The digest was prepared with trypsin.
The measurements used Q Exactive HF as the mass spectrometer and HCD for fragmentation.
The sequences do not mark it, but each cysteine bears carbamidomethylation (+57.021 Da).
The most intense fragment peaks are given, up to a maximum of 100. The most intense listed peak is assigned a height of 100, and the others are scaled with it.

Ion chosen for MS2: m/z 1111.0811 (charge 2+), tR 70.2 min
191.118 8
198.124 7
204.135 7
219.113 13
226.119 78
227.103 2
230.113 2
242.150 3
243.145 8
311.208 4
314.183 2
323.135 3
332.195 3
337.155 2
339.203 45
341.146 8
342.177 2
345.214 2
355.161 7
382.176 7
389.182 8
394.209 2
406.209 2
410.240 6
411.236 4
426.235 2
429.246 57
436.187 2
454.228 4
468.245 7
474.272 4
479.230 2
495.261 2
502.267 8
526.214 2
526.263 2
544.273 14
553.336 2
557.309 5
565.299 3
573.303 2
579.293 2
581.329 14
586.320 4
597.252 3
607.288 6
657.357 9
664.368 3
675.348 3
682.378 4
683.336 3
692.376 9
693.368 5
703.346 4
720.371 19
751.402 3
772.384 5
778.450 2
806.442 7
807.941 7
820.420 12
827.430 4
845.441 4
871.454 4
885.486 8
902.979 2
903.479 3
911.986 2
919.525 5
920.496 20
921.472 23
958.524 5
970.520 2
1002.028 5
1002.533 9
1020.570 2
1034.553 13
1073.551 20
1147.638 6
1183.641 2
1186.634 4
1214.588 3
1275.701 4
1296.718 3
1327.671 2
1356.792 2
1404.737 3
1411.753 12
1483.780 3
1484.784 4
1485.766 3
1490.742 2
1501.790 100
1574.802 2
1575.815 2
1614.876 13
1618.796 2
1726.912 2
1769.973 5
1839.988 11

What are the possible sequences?
AFYPQLPEQLITYLDPQGK [confident]

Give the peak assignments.
191.118 [a2], 198.124 [int(PQ-CO)], 204.135 [y2], 219.113 [b2], 226.119 [int(PQ)], 227.103 [int(PE)], 242.150 [int(QL)], 314.183 [y3-H2O], 332.195 [y3], 339.203 [int(PQL)], 341.146 [int(DPQ)], 355.161 [int(PEQ)], 382.176 [b3], 389.182 [int(YPQ)], 411.236 [y4-H2O], 429.246 [y4], 454.228 [int(LDPQ)], 468.245 [int(QLPE)], 479.230 [b4], 502.267 [int(YPQL)], 526.263 [y5-H2O], 544.273 [y5], 565.299 [int(PQLPE)], 579.293 [a5], 581.329 [int(PEQLI)], 607.288 [b5], 657.357 [y6], 682.378 [int(PEQLIT)], 692.376 [a6], 703.346 [b6-NH3], 720.371 [b6], 751.402 [y13^2], 807.941 [y14^2], 820.420 [y7], 911.986 [y16-NH3^2], 920.496 [y16^2], 921.472 [y8], 1002.028 [y17^2], 1002.533 [y17^2 13C], 1034.553 [y9], 1147.638 [y10], 1275.701 [y11], 1404.737 [y12], 1483.780 [y13-H2O], 1484.784 [y13-H2O 13C], 1501.790 [y13], 1614.876 [y14], 1839.988 [y16]

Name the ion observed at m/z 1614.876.
m/z 1614.876: y14, the last 14 residues (LPEQLITYLDPQGK), charge 1+.

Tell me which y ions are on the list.
y2, y3, y4, y5, y6, y7, y8, y9, y10, y11, y12, y13, y14, y16 and y17.

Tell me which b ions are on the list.
b2, b3, b4, b5 and b6.

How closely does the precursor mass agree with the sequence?
The calculated value is m/z 1111.0806, and the resulting error is +0.4 ppm.